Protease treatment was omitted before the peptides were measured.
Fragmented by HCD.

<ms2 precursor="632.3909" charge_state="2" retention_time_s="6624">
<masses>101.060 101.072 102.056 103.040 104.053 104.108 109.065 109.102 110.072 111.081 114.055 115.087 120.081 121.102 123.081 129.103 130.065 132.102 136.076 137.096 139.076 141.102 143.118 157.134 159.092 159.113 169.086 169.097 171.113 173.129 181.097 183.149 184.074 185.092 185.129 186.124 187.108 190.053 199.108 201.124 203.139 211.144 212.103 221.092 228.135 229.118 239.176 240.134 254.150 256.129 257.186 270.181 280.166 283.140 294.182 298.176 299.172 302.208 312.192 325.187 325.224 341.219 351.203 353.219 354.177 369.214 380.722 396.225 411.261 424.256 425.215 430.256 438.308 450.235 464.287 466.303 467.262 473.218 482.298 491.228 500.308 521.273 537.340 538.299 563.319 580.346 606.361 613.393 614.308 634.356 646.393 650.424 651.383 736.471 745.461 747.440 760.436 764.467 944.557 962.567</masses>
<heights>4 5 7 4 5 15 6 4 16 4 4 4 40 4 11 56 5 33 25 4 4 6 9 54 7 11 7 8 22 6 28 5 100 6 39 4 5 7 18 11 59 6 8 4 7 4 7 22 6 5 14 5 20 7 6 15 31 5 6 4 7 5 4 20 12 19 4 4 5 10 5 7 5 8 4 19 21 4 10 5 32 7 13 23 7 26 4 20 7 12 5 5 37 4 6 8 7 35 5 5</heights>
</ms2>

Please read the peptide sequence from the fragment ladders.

The 2+ precursor at m/z 632.3909 corresponds to a neutral mass of 1262.767 Da.

y ions in order from the C-terminus, measured from water plus a proton (19.018):
y1 132.102: +113.084 = L/I
y2 203.139: +71.037 = A
y3 302.208: +99.069 = V
y5 500.308: +198.100 = a gap that may be P + T (this step gives no order)
y6 613.393: +113.085 = L/I
How far from the last y ion to MH+? 650.38 = a gap that this step does not resolve

b ladder (N-terminus first), start = proton (1.007):
b2 185.129: +184.122 = a gap that may be A + L/I (this step gives no order)
b3 299.172: +114.043 = N
b4 396.225: +97.053 = P
b5 467.262: +71.037 = A
b6 538.299: +71.037 = A
b7 651.383: +113.084 = L/I
b8 764.467: +113.084 = L/I
b10 962.567: +198.100 = a gap that may be P + T (this step gives no order)
Gap from the last b ion to MH+ - H2O: 283.20 = a gap that this step does not resolve

These steps get as far as {184.122}NPAALL{198.100}VAL, leaving the gaps open. Leu and Ile weigh the same, so both are written L.

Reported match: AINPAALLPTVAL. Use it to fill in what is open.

- AI: calculated 184.121, observed 184.122
- PT: calculated 198.100, observed 198.100
Peptide mass: 1262.760 Da (calculated).

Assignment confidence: very high
Matched peaks:
y1: 132.102
a2: 157.134
b2: 185.129
y2: 203.139
internal-PAA: 240.134
internal-PTV-H2O: 280.166
internal-NPA: 283.140
internal-LPT-H2O: 294.182
internal-PTV: 298.176
b3: 299.172
y3: 302.208
internal-LPT: 312.192
internal-INP: 325.187
internal-PAAL: 353.219
internal-NPAA: 354.177
internal-PTVA: 369.214
b4: 396.225
internal-LPTV: 411.261
b5-NH3: 450.235
internal-PAALL: 466.303
b5: 467.262
y5-H2O: 482.298
y5: 500.308
b6-NH3: 521.273
b6: 538.299
y6: 613.393
b7-NH3: 634.356
b7: 651.383
a8: 736.471
b8-NH3: 747.440
b8: 764.467
b10-H2O: 944.557
b10: 962.567